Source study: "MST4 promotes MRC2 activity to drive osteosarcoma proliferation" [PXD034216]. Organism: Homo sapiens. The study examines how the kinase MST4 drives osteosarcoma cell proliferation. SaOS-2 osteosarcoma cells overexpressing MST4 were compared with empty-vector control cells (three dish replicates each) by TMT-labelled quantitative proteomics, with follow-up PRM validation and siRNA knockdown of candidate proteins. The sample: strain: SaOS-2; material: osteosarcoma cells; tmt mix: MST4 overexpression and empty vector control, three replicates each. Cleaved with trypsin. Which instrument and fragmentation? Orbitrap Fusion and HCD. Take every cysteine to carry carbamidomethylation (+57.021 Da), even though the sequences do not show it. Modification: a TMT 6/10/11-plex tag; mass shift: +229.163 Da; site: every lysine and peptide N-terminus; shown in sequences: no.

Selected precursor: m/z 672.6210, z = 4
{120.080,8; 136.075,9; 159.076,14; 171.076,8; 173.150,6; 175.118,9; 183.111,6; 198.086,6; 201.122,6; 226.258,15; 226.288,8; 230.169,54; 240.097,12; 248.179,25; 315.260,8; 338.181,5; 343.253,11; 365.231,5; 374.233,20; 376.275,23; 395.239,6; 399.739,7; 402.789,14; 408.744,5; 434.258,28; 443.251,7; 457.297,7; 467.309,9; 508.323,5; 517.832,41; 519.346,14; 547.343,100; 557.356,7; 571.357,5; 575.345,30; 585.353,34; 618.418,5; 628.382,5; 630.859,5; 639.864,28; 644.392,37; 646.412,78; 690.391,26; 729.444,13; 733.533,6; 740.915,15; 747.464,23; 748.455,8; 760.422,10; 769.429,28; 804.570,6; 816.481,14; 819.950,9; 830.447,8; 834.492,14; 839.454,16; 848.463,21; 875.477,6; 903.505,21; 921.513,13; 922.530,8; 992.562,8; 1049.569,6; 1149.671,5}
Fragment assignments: 120.080: Imm-F, 159.076: int. SA, 183.111: int. VT-H2O, 201.122: int. VT, 230.169: intact tag, 376.275: y1, 402.789: y3²⁺, 434.258: b2, 467.309: y4²⁺, 517.832: y5²⁺, 519.346: a3, 547.343: b3, 575.345: y6²⁺, 618.418: a4, 630.859: y7-H2O²⁺, 639.864: y7²⁺, 646.412: b4, 690.391: y8²⁺, 729.444: b5-H2O, 733.533: y2, 740.915: y9²⁺, 747.464: b5, 760.422: y10-H2O²⁺, 769.429: y10²⁺, 804.570: y3, 816.481: b6-H2O, 819.950: y11²⁺, 834.492: b6, 839.454: y12-H2O²⁺, 848.463: y12²⁺, 875.477: y13-NH3²⁺, 903.505: b7-H2O, 921.513: b7, 992.562: b8, 1049.569: b9
Matches:
1. FGIVTSSAGTGTTEDTEAKK, 0.99
PTMs: only the fixed ones
Calculated monoisotopic mass: 2686.4634 Da
Matched intensity: 70%
Backbone bonds with an ion: 18 of 19
Species: Homo sapiens
Neutral mass: 2686.455 Da
Stretches of unproven order: F1-G2